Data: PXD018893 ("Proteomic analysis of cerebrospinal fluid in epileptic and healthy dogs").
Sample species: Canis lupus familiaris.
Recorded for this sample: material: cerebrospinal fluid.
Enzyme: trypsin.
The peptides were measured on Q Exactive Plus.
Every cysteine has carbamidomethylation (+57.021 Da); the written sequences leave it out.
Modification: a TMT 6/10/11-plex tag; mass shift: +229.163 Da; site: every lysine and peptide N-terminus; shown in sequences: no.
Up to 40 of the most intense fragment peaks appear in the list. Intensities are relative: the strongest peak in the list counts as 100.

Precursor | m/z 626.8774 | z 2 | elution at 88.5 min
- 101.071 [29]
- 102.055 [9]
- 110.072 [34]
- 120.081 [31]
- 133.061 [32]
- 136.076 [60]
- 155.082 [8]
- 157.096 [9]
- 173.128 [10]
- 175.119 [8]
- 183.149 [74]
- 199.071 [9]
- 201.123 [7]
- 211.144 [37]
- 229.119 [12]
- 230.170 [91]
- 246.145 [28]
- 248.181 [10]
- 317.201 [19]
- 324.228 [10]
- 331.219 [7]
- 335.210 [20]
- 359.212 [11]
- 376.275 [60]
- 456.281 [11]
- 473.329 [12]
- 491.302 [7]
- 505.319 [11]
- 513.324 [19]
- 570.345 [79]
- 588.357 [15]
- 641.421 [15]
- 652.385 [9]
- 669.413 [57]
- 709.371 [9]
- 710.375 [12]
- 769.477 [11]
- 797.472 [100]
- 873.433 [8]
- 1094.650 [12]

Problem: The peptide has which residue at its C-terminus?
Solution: N, asparagine.

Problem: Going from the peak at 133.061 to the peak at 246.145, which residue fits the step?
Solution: The two peaks differ by 113.084; this matches leucine or isoleucine (L/I), residue mass 113.084.

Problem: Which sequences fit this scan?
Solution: SPVGVQPILN
Conf.: near certain

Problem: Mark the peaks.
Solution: 101.071 (Imm-Q) | 133.061 (y1+) | 229.119 (y2-NH3+) | 230.170 (tag ion) | 246.145 (y2+) | 317.201 (b1+) | 324.228 (int(PIL)) | 456.281 (y4+) | 513.324 (b3+) | 570.345 (b4+) | 641.421 (a5+) | 669.413 (b5+) | 769.477 (a6+) | 797.472 (b6+)

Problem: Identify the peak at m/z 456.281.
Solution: You are looking at y4+ at m/z 456.281, which corresponds to the last 4 residues (PILN), charge 1+.

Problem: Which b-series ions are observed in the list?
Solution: b1, b3, b4, b5 and b6.